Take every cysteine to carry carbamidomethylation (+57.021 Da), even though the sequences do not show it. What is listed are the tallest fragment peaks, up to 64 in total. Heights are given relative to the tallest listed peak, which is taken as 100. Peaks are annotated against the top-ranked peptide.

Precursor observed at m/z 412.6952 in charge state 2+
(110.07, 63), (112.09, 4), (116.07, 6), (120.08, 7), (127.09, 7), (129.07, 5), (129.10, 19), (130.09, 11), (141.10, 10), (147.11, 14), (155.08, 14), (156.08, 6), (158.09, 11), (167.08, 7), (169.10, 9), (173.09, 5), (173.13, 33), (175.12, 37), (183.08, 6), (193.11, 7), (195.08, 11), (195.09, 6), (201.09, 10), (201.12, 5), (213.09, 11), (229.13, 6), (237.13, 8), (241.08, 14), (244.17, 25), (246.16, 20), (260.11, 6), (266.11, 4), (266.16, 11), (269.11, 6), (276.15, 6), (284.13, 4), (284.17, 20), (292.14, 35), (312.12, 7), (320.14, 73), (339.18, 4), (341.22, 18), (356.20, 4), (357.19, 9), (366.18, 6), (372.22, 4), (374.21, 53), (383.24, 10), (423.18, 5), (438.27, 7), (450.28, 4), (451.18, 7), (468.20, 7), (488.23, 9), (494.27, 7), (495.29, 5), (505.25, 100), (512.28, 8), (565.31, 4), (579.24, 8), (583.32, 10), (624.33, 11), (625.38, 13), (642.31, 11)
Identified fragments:
175.12  y(1) +R
246.16  y(2) +A
374.21  y(3) +Q
505.25  y(4) +M
642.31  y(5) +H
183.08  b(2) +[Gln->pyro-Glu]-QA
320.14  b(3) +H
451.18  b(4) +M
579.24  b(5) +Q
158.09  y(1)-NH3
229.13  y(2)-NH3
356.20  y(3)-H2O
357.19  y(3)-NH3
488.23  y(4)-NH3
155.08  a(2)
292.14  a(3)
423.18  a(4)
260.11  int(MQ)
269.11  int(HM)
468.20  int(AHMQ)
110.07  imm. H
112.09  imm. R-NH3
Peptide call: [Gln->pyro-Glu]-QAHMQAR
Posterior probability: 0.99
Mods: cyclisation to pyroglutamate on the N-terminus | Bond coverage: 5 of 6 | Protein: Dipeptidyl peptidase 3 (DPP3, Q9NY33) | Neutral mass: 823.376 Da

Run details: Organism of origin: Homo sapiens. The protease used was trypsin. The data were collected using HCD fragmentation.